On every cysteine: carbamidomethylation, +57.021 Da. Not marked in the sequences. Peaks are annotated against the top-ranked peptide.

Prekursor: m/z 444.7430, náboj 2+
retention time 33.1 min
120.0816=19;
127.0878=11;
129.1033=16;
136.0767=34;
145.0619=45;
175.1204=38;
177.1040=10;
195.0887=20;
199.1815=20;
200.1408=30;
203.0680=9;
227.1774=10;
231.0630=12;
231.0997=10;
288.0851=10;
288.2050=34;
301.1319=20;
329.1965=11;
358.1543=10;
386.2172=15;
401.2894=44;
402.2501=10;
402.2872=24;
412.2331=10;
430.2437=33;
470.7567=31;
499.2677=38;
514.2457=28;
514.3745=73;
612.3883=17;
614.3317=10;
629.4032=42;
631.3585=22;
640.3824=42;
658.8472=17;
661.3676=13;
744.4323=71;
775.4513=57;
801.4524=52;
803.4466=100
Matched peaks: 175.1204: y1; 288.2050: y2; 401.2894: y3; 514.3745: y4; 629.4032: y5; 744.4323: y6; 801.4524: y7; 145.0619: b2; 288.0851: internal-GN(+0.98)D
Possible identities: {"SGN(+0.98)DLIIR": "99%"}
PTMs: deamidation on N3
Monoisotopic mass: 887.4712 Da
Precursor error: +0.2 ppm
Share of listed intensity explained: 37%
Bonds covered: 7 of 7
Precursor neutral mass: 887.471 Da
Order taken from the database: none

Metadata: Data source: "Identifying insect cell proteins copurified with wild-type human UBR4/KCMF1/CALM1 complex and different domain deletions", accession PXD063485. Species of origin: Trichoplusia ni. Sample details: strain: High Five cells; material: purified recombinant human UBR4/KCMF1/CALM1 complex with copurified insect proteins; extract: HisTrap affinity and size-exclusion purification. For digestion, trypsin was used. Instrument and fragmentation method: Orbitrap Exploris 480, HCD.